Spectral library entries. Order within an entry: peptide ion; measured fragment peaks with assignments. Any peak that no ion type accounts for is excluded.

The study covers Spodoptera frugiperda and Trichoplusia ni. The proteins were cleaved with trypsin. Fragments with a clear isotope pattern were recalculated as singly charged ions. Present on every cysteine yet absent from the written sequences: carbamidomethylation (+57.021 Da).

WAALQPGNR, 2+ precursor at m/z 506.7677
159.0916 0.275 "imm W"
175.1194 0.065 "y1"
230.1293 0.220 "a2"
242.1499 0.016 "internal-LQ"
258.1237 0.317 "b2"
329.1606 0.320 "b3"
346.1833 0.013 "y3"
426.2102 0.111 "y4-17"
442.2476 0.058 "b4"
443.2363 0.738 "y4"
553.2832 0.062 "b5-17"
554.2669 0.086 "y5-17"
571.2955 0.267 "y5"
684.3818 0.427 "y6"
755.4169 1.000 "y7"
809.4345 0.013 "y8-17"
826.4532 0.654 "y8"
How sure: 0.99

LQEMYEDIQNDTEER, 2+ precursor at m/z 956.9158
136.0761 0.084 "imm Y"
175.1192 0.172 "y1"
225.1233 0.193 "b2-17"
242.1501 0.665 "b2"
258.1082 0.159 "internal-QE"
304.1612 0.095 "y2"
371.1919 0.473 "b3"
408.1398 0.089 "internal-YED"
424.1515 0.056 "internal-EMY"
534.2520 0.334 "y4"
649.2819 0.070 "y5"
763.3173 0.257 "y6"
873.3737 0.076 "y7-18"
874.3491 0.087 "y7-17"
891.3832 0.539 "y7"
1004.4615 0.658 "y8"
1119.4872 0.460 "y9"
1230.5159 0.072 "y10-18"
1248.5370 0.845 "y10"
1411.5928 1.000 "y11"
1542.6367 0.587 "y12"
1653.6641 0.198 "y13-18"
1671.6935 0.562 "y13"
How sure: 0.99

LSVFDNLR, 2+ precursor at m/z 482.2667
120.0808 0.115 "imm F"
159.1131 0.067 "internal-SV-28"
173.1285 0.175 "a2"
175.1188 0.097 "y1"
183.1130 0.064 "b2-18"
187.1079 0.014 "internal-SV"
201.1239 0.139 "b2"
219.1493 0.058 "internal-VF-28"
247.1443 0.011 "internal-VF"
282.1830 0.088 "b3-18"
288.2025 0.017 "y2"
332.6765 0.019 "y5^2"
377.1462 0.019 "internal-FDN"
385.2201 0.014 "y3-17"
402.2460 0.179 "y3"
517.2731 0.284 "y4"
647.3192 0.018 "y5-17"
664.3422 1.000 "y5"
763.4100 0.568 "y6"
850.4428 0.857 "y7"
How sure: 0.99